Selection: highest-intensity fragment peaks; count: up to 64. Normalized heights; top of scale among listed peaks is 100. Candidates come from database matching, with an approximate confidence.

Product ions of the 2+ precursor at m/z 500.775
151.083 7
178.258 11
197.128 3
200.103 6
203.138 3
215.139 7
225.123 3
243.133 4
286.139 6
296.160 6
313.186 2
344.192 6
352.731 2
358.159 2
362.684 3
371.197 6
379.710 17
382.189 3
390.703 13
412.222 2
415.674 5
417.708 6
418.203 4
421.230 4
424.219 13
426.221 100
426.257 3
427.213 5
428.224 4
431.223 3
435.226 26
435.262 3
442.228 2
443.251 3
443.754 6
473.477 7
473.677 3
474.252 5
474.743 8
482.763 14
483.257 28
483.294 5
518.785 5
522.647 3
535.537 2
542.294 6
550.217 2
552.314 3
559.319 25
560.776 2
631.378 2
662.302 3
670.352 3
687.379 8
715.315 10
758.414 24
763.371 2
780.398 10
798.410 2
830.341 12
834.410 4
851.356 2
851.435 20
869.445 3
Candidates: {"EIAQKNNAL": "99%"}
PTMs: none
Formula: C42H73N13O15
Theoretical neutral mass: 999.5349 Da
Backbone bonds with an ion: 6 of 8
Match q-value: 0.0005
Source protein: Myosin-11 (MYH11, P35749)
Organism: Homo sapiens
Measured neutral mass: 999.535 Da
Order not fixed by the main ion series: E1-I2
Peak assignments:
151.083 7 n/a
178.258 11 n/a
197.128 3 n/a
200.103 6 internal AQ
203.138 3 y2
215.139 7 a2
225.123 3 b2-H2O
243.133 4 b2
286.139 6 n/a
296.160 6 b3-H2O
313.186 2 internal IAQ
344.192 6 y6 2+
352.731 2 n/a
358.159 2 n/a
362.684 3 n/a
371.197 6 y7-NH3 2+
379.710 17 y7 2+
382.189 3 n/a
390.703 13 b7-H2O 2+
412.222 2 n/a
415.674 5 n/a
417.708 6 n/a
418.203 4 n/a
421.230 4 n/a
424.219 13 b4-H2O
426.221 100 b8-H2O 2+
426.257 3 n/a
427.213 5 n/a
428.224 4 internal KNNA
431.223 3 y4
435.226 26 b8 2+
435.262 3 n/a
442.228 2 b4
443.251 3 n/a
443.754 6 n/a
473.477 7 n/a
473.677 3 n/a
474.252 5 n/a
474.743 8 n/a
482.763 14 n/a
483.257 28 n/a
483.294 5 n/a
518.785 5 n/a
522.647 3 n/a
535.537 2 n/a
542.294 6 y5-NH3
550.217 2 n/a
552.314 3 b5-H2O
559.319 25 y5
560.776 2 n/a
631.378 2 n/a
662.302 3 n/a
670.352 3 y6-NH3
687.379 8 y6
715.315 10 n/a
758.414 24 y7
763.371 2 n/a
780.398 10 b7-H2O
798.410 2 b7
830.341 12 n/a
834.410 4 n/a
851.356 2 n/a
851.435 20 b8-H2O
869.445 3 b8

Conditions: The biological source of the sample is Homo sapiens. Tissue lysed in CHAPS buffer; HLA-I (W6/32) and HLA-II (Tü39/L243) immunoaffinity purification, TFA elution, ultrafiltration; some ZipTip C18 desalted, others direct injection; label-free DDA on Orbitrap Fusion Lumos. Sample details: material: brain tumor tissue; clinical group: medulloblastoma; extract: HLA class I immunoprecipitation (W6/32). There was no protease digestion in this experiment. The peptide ions were fragmented by CID; the mass spectrometer was Orbitrap Fusion Lumos.